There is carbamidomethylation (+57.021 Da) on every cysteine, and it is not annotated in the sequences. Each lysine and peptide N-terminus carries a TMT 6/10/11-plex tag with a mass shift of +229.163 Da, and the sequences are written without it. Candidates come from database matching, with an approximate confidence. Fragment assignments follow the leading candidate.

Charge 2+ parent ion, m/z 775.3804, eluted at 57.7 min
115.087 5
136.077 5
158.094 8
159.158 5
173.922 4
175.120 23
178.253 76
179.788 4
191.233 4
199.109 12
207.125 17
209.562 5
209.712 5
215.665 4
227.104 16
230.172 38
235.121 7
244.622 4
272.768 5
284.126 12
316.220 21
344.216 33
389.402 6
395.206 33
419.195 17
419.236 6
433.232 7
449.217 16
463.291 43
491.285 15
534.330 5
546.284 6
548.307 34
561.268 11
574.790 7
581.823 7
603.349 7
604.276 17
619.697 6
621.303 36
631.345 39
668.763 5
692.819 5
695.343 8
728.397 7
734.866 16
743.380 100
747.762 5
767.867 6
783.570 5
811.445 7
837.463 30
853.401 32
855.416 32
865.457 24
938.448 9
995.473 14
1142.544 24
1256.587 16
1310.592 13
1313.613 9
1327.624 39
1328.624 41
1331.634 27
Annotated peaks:
m/z 136.077: immonium Y
m/z 158.094: y1-NH3
m/z 175.120: y1
m/z 230.172: intact tag
m/z 284.126: int(PEG)
m/z 316.220: a1
m/z 344.216: b1
m/z 395.206: y3
m/z 463.291: a2
m/z 491.285: b2
m/z 548.307: b3
m/z 604.276: y5-NH3
m/z 621.303: y5
m/z 631.345: b4-CH4SO
m/z 695.343: b4
m/z 728.397: b5-CH4SO
m/z 743.380: precursor-CH4SO 2+
m/z 855.416: y7
m/z 865.457: b6-CH4SO
m/z 938.448: y8-CH4SO
m/z 995.473: y9-CH4SO
m/z 1142.544: y10-CH4SO
Peptide call: NFGM[+15.9949]PHPEGYR
How sure: very strong
Elemental formula: C66[13C]4H101N18[15N]O19S
Calculated monoisotopic mass: 1548.7346 Da
Precursor error: +7.5 ppm
Matched intensity: 52%
Bond coverage: 7 of 10
Protein: Acetyl-coenzyme A carboxylase carboxyl transferase subunit alpha (accA, B8FTK8)
Taxon: Desulfitobacterium hafniense
Neutral mass: 1548.746 Da
Order not fixed by the main ion series: P5-H6, P7-E8, G9-Y10

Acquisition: The sample originates from Desulfitobacterium hafniense DCB-2. Sample details: strain: DCB-2; material: cells; extract: OFF-Gel peptide fraction; fraction: 09. The peptides come from proteins digested with trypsin. Instrument and fragmentation method: Orbitrap Fusion Lumos, HCD.